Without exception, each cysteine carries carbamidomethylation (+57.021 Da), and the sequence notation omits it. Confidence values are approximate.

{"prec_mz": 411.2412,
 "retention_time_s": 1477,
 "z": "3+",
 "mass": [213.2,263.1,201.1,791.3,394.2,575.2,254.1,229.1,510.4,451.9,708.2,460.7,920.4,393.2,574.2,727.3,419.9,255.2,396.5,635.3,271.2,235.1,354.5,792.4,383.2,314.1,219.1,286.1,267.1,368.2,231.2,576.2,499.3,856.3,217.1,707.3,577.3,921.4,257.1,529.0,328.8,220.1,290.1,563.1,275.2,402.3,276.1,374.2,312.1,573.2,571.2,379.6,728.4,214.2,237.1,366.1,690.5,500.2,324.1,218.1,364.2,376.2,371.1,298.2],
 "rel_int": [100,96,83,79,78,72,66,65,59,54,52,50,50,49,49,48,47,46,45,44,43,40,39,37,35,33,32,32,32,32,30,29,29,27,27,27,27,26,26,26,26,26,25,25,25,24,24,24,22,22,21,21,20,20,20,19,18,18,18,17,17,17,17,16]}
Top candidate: VLVEGVNM[Oxidation]VKK
Assignment confidence: 99%
Runners-up: none
Chemical formula: C54H98N14O16S | Monoisotopic mass: 1230.7006 Da | Error: +1.0 ppm | Intensity explained: 26% | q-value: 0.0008 | Protein match: Large ribosomal subunit protein uL24 (rplX, P0CI78) | Residues: 33-43 | Protein's organism: Bacillus subtilis | Observed mass: 1230.702 Da
Labelled peaks:
b2+ 213.2
y2-H2O+ 257.1
y2+ 275.2
b3+ 312.1
y6++ 368.2
y3+ 374.2
y7++ 396.5
y8++ 460.7
y9++ 510.4
y5+ 635.3
y7+ 791.3
y7+ M+1 792.4
y8+ 920.4
y8+ M+1 921.4

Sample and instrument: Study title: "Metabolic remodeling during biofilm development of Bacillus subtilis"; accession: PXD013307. The sample was prepared from Bacillus subtilis subsp. subtilis NCIB 3610 = ATCC 6051 = DSM 10. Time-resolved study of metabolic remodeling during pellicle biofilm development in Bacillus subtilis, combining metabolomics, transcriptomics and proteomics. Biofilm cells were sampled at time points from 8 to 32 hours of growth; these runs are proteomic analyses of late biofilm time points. The sample: strain: NCIB 3610; material: pellicle biofilm cells; time: 28 h. Proteolysis: trypsin. Fragmentation was carried out by HCD. The fragment scans are low resolution (about ±0.5 m/z).